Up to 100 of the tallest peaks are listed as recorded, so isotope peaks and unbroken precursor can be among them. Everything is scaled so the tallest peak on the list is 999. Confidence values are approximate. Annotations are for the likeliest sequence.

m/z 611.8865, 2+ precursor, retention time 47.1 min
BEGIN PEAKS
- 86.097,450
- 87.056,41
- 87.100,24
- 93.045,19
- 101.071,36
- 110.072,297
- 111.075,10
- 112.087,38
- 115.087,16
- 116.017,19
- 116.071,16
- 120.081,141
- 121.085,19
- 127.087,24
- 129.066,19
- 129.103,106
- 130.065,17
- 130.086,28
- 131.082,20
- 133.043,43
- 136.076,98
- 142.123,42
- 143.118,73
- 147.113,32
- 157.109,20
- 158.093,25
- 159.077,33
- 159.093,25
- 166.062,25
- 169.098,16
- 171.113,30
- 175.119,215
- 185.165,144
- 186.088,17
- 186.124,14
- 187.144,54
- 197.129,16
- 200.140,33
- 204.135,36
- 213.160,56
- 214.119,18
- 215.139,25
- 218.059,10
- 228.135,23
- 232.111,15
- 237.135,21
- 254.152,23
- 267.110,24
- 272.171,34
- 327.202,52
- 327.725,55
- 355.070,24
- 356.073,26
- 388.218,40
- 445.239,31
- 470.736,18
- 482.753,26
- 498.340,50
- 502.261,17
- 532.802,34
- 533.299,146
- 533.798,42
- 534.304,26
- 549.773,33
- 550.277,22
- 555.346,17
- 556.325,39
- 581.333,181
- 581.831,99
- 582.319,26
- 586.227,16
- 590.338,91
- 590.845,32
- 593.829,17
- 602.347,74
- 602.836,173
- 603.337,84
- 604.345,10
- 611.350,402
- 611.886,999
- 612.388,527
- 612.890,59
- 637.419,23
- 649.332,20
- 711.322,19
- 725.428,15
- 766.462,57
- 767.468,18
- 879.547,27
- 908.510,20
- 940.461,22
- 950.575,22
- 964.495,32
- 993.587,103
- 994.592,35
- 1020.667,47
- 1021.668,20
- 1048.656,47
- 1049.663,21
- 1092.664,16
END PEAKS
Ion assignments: y1 +R (175.119), y4 +PIL (498.340), y5^2 +R (327.725), y9^2 (555.346), b2 +LV (213.160), b3 +N (327.202), b6 +IER (725.428), b9 +PIL (1048.656), y1-18 (157.109), y1-17 (158.093), y5-17 (637.419), y6-17 (766.462), y7-17 (879.547), y8-17 (993.587), y9-17 (1092.664), a2 (185.165), parent^2 (611.886), immonium L/I (86.097), immonium N (87.056), immonium R-17 (112.087), immonium L/I iso1 (87.100), parent^2 iso1 (612.388), parent^2 iso2 (612.890), y6-17 iso1 (767.468), y8-17 iso1 (994.592), b9 iso1 (1049.663)
Possible peptides:
#1 LVNIERPILR | very strong
Modified residues: none
Elemental formula: C55H99N17O14
Matched intensity: 47%
Cleavages seen: 6 of 9
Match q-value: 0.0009
Taxon: Dreissena polymorpha
Observed mass: 1221.758 Da
Stretches of unproven order: I4-E5, P7-L9

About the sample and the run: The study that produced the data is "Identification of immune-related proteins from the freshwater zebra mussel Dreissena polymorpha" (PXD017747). Biological source: Dreissena polymorpha. Enzyme used for proteolysis: trypsin. The mass spectrometer was Q Exactive HF.